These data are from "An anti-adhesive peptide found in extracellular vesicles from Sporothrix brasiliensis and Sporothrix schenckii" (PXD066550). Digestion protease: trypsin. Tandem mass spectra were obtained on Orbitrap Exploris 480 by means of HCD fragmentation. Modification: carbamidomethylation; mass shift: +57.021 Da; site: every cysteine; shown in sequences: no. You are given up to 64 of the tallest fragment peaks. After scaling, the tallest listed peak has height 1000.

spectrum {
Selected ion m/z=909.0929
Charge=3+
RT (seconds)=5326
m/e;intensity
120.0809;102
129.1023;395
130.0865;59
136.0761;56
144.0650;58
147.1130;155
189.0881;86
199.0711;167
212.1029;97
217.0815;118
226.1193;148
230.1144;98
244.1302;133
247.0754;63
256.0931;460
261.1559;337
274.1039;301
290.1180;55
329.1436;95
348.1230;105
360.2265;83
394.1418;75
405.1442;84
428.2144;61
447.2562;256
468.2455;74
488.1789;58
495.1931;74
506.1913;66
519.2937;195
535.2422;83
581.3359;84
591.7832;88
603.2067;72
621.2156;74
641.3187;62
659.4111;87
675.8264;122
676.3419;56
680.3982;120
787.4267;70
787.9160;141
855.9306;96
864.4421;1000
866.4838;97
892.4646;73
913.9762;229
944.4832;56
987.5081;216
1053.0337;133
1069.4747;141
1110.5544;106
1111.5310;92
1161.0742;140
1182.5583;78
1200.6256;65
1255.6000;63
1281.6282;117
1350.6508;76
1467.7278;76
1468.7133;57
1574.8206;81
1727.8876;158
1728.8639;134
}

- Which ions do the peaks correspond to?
  864.44 y16 2+ | 256.09 b3-H2O | 129.10 y1-H2O | 261.16 y2 | 274.10 b3 | 447.26 y4 | 913.98 y17 2+ | 987.51 y18 2+ | 199.07 b2-H2O | 1727.89 y16 | 147.11 y1 | 1161.07 y21 2+ | 1053.03 y19 2+ | 244.13 y2-NH3 | 217.08 b2 | 1110.55 y20 2+ | 348.12 int. MTD | 120.08 imm. F | 855.93 y16-NH3 2+ | 659.41 y6 | 189.09 a2 | 405.14 b4 | 360.23 y3 | 394.14 int. DMF | 621.22 b6 | 495.19 int. TDMF | 603.21 b6-H2O | 506.19 b5 | 247.08 int. DM | 130.09 y1-NH3 | 488.18 b5-H2O | 290.12 int. TGM

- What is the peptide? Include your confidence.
  DTGMTDMFVPCGGRPESIDLVSVNK, very high

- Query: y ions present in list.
  y1, y2, y3, y4, y6, y16, y17, y18, y19, y20 and y21.

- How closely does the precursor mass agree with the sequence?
  From the calculated m/z, 909.0925, an error of +0.4 ppm follows.

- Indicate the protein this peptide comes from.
  NAD-specific glutamate dehydrogenase (GDH2, A0ABP0B150, Sporothrix eucalyptigena), residues 781 to 805; number of other genes with the same peptide: 1.